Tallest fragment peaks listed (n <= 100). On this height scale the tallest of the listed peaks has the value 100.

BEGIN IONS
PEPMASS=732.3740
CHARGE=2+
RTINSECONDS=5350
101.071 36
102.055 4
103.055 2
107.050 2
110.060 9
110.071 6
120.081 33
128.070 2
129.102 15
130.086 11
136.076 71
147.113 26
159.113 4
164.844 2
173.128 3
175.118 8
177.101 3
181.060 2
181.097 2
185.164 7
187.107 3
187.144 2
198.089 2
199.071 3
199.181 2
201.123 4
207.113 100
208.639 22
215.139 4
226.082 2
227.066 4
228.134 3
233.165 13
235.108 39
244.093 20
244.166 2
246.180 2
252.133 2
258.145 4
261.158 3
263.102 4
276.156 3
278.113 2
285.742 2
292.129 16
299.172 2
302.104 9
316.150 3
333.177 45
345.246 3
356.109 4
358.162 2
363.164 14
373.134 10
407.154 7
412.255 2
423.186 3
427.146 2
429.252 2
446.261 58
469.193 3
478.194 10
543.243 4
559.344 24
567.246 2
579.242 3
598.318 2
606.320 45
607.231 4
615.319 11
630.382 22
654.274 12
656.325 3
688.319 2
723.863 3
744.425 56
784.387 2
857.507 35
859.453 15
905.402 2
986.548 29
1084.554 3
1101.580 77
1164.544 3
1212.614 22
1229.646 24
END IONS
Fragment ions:
* 147.113 = y1+
* 276.156 = y2+
* 333.177 = y3+
* 446.261 = y4+
* 559.344 = y5+
* 630.382 = y6+
* 744.425 = y7+
* 857.507 = y8+
* 986.548 = y9+
* 1101.580 = y10+
* 1229.646 = y11+
* 615.319 = y11++
* 235.108 = b2+
* 363.164 = b3+
* 478.194 = b4+
* 607.231 = b5+
* 905.402 = b8+
* 129.102 = y1-H2O+
* 130.086 = y1-NH3+
* 258.145 = y2-H2O+
* 316.150 = y3-NH3+
* 1084.554 = y10-NH3+
* 1212.614 = y11-NH3+
* 606.320 = y11-H2O++
* 207.113 = a2+
* 579.242 = a5+
* 723.863 = precursor-NH3++
* 228.134 = int. LN
* 244.093 = int. QD
* 292.129 = int. YQ
* 299.172 = int. LNA
* 358.162 = int. DEL
* 373.134 = int. QDE
* 407.154 = int. YQD
* 412.255 = int. LNAI
* 101.071 = Q immonium
* 102.055 = E immonium
* 136.076 = Y immonium
Assignment: AYQDELNAILGEK (prob. 0.99)
Monoisotopic mass: 1462.7304 Da
Bond coverage: 11 of 12
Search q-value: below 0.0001
Neutral mass: 1462.733 Da
Stretches of unproven order: A1-Y2

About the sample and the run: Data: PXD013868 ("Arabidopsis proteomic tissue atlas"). Source organism: Arabidopsis thaliana. Sample conditions: strain: Columbia-0; genotype: wild type. The protease used was trypsin. Instrument: Q Exactive HF; fragmentation: HCD.